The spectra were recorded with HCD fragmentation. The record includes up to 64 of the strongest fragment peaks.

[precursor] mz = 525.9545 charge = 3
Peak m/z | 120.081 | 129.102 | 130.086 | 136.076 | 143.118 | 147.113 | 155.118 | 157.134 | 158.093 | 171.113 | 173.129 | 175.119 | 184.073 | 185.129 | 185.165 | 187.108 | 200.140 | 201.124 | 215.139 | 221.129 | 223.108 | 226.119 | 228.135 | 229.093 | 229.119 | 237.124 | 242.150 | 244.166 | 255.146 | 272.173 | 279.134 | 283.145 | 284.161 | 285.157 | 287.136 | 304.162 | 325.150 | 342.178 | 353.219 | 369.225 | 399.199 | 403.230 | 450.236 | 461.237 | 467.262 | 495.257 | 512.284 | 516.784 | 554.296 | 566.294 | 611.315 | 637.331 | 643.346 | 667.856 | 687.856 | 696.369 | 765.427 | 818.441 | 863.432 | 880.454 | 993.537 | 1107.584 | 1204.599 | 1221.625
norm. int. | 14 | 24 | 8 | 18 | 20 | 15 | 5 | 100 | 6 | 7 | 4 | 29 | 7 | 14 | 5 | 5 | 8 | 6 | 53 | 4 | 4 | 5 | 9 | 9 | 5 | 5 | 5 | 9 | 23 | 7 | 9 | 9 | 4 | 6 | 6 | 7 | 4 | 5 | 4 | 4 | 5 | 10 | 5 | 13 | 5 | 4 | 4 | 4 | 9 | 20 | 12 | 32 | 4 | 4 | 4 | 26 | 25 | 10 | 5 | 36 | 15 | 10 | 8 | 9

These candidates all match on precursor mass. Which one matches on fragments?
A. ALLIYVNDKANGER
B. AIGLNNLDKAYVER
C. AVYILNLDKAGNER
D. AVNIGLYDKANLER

Chosen: B (AIGLNNLDKAYVER). Match counts for b and y ions: 4 for A, 16 for B, 3 for C and 4 for D.

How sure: 0.99
Assigned peaks:
y1	175.119
y2	304.162
y3	403.230
y4	566.294
y5	637.331
y6	765.427
y7	880.454
y8	993.537
y9	1107.584
y9^2+	554.296
y10	1221.625
y10^2+	611.315
y11^2+	667.856
y12^2+	696.369
b2	185.129
b3	242.150
y1-NH3	158.093
y2-NH3	287.136
y7-NH3	863.432
y10-NH3	1204.599
y12-NH3^2+	687.856
a2	157.134
int(IG-CO)	143.118
int(IG)	171.113
int(KA)	200.140
int(LD-CO)	201.124
int(LN)	228.135
int(NN)	229.093
int(LD)	229.119
int(GLN)	285.157
int(LNN)	342.178
int(GLNN)	399.199
Imm-Y	136.076